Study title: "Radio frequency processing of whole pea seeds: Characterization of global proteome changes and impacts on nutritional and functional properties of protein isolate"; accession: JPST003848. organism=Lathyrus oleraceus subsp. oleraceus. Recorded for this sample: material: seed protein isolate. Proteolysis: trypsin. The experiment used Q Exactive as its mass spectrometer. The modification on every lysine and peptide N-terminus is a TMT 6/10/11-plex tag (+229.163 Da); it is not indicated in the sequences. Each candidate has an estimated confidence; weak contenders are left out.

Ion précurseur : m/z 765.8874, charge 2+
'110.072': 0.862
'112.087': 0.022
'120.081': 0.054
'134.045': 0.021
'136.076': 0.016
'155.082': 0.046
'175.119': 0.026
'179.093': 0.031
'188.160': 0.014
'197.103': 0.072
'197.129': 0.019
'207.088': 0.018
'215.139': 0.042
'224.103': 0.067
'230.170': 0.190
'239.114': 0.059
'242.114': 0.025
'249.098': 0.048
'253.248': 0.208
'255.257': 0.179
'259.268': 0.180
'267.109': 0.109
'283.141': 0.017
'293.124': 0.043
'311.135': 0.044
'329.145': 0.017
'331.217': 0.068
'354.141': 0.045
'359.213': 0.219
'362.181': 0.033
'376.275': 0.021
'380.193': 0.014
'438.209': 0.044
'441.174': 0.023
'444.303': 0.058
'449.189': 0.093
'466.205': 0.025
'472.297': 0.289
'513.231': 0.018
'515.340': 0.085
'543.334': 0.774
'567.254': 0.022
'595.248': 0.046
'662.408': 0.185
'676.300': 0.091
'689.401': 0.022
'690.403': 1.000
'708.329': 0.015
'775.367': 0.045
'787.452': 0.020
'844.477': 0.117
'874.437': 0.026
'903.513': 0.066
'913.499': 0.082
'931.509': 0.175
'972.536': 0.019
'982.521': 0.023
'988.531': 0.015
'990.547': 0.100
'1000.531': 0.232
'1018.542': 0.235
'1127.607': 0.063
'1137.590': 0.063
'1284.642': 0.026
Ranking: {"ELAFPGSSHEID": 0.99}
Modifications: only the fixed ones; Theoretical neutral mass: 1529.7565 Da; Matched intensity: 79%; Backbone bonds with an ion: 10 of 11; Termini: one end was not made by the enzyme
Labelled peaks:
b4 690.403
immonium H 110.072
b3 543.334
b2 472.297
b8 1018.542
b8-H2O 1000.531
b1 359.213
whole tag 230.170
a4 662.408
b7 931.509
b6 844.477
int. HE 267.109
a8 990.547
a3 515.340
b7-H2O 913.499
a1 331.217
int. PGS-H2O 224.103
a7 903.513
b9-H2O 1137.590
int. HE-CO 239.114
a2 444.303
immonium F 120.081
int. HE-H2O 249.098
int. PG 155.082
int. PGSSHE 595.248
int. SHE 354.141
int. HEI-H2O 362.181
b10 1284.642
int. PGSSH 466.205
int. PGS 242.114
int. SSHE 441.174
y1 134.045
b5 787.452
y4 513.231
int. PGSS 329.145
int. HEI 380.193